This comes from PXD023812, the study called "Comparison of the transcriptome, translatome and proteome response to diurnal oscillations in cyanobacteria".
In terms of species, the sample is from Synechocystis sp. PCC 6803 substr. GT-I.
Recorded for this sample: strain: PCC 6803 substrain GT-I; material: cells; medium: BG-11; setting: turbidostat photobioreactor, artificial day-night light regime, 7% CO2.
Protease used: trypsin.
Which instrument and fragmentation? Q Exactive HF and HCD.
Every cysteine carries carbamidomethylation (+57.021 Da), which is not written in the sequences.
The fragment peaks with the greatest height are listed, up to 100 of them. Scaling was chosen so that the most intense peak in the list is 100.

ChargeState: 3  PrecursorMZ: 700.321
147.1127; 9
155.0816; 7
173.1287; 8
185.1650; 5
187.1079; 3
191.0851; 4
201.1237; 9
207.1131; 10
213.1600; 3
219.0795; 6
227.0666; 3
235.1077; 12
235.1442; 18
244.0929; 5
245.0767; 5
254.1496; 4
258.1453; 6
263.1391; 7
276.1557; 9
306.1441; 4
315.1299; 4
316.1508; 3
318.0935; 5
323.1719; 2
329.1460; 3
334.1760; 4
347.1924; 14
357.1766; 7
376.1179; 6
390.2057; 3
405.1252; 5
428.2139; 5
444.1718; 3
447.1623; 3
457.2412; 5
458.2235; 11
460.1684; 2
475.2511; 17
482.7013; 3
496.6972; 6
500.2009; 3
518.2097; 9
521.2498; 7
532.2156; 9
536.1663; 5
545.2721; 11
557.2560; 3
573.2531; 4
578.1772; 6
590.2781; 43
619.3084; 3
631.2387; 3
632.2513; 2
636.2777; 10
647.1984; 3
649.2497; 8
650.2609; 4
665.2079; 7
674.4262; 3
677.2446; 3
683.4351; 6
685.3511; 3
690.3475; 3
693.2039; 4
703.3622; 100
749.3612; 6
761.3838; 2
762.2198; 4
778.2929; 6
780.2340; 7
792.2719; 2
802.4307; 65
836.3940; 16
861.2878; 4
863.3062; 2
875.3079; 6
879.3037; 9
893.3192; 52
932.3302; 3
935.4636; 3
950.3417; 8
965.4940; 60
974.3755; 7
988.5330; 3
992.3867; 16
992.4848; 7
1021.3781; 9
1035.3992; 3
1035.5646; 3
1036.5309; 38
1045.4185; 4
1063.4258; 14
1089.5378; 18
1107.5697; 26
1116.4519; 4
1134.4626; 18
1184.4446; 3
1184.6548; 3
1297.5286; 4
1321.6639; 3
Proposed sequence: ISDSDMEDVAAYVLDQAEK
Match probability: 99%
Modifications: none
Molecular formula: C88H139N21O36S
Theoretical neutral mass: 2097.9412 Da
Bonds covered: 16 of 18
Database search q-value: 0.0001
Species: Synechocystis sp.
Residues whose order the peaks leave open: I1-S2, S4-D5
Identified fragments: y6 at 703.3622, y7 at 802.4307, y8 at 965.4940, b8 at 893.3192, y5 at 590.2781, y9 at 1036.5309, y10 at 1107.5697, b11 at 1134.4626, internal-YV-CO at 235.1442, y4 at 475.2511, b9 at 992.3867, b10 at 1063.4258, y3 at 347.1924, internal-AY at 235.1077, y4-NH3 at 458.2235, internal-AY-CO at 207.1131, b2 at 201.1237, b5 at 518.2097, y1 at 147.1127, y2 at 276.1557, b6 at 649.2497, a2 at 173.1287, internal-LDQ at 357.1766, b9-H2O at 974.3755, internal-YV at 263.1391, y2-H2O at 258.1453, b8-H2O at 875.3079, internal-DME at 376.1179, b7 at 778.2929, internal-DQ at 244.0929, y4-H2O at 457.2412, internal-VL-CO at 185.1650, internal-SDSD at 405.1252, internal-ED at 245.0767, internal-DSD at 318.0935, internal-LDQA at 428.2139, internal-DQA at 315.1299, b10-H2O at 1045.4185, internal-AAY at 306.1441, b11-H2O at 1116.4519, internal-AYV at 334.1760, b12 at 1297.5286, y5-NH3 at 573.2531, y6-H2O at 685.3511, b5-H2O at 500.2009, internal-VL at 213.1600, b6-H2O at 631.2387, y12 at 1321.6639, internal-DQAE at 444.1718, b3 at 316.1508, internal-QAE at 329.1460, internal-ED-H2O at 227.0666